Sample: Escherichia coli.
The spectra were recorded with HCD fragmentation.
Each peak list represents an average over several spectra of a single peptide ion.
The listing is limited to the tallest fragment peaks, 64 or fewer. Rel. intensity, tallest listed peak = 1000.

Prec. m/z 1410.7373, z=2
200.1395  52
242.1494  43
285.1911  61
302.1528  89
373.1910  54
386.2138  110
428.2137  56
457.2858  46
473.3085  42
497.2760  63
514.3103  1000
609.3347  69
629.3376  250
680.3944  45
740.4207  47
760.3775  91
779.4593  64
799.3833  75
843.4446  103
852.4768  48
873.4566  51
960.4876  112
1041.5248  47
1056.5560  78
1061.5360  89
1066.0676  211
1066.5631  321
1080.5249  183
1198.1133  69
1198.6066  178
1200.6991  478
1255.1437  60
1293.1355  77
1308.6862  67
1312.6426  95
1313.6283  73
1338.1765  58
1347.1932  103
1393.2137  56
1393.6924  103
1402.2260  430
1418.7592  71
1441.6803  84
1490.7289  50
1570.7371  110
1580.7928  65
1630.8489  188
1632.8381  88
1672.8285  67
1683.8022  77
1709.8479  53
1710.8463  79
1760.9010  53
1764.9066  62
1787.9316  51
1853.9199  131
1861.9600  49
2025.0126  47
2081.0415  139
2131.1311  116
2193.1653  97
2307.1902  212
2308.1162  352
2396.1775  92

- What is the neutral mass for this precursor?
  2819.460 Da [(m/z − 1.00728) × 2].

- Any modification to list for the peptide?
  Yes. Reportable: deamidation on N24.

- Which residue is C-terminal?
  K (lysine).

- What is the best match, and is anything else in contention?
  IGAAIGSGIGGLGLIEENHTSLMN(+0.98)GGPRK
Est. probability: 0.99

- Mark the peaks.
  514.3103 y5, 1402.2260 prec-NH3++, 629.3376 y6, 2307.1902 b24, 1198.6066 y11, 2081.0415 y20, 1853.9199 y17, 960.4876 y9, 1570.7371 y14, 1312.6426 y12, 760.3775 y7, 1061.5360 y10, 1441.6803 y13, 1683.8022 y15, 1313.6283 y12 iso1, 1198.1133 y24++, 609.3347 b8-H2O, 779.4593 b10-H2O, 497.2760 y5-NH3, 873.4566 y8, 740.4207 b9, 457.2858 y4, 242.1494 b3

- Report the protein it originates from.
  3-oxoacyl-[acyl-carrier-protein] synthase 2 (fabF, P0AAI5), residues 101 to 129.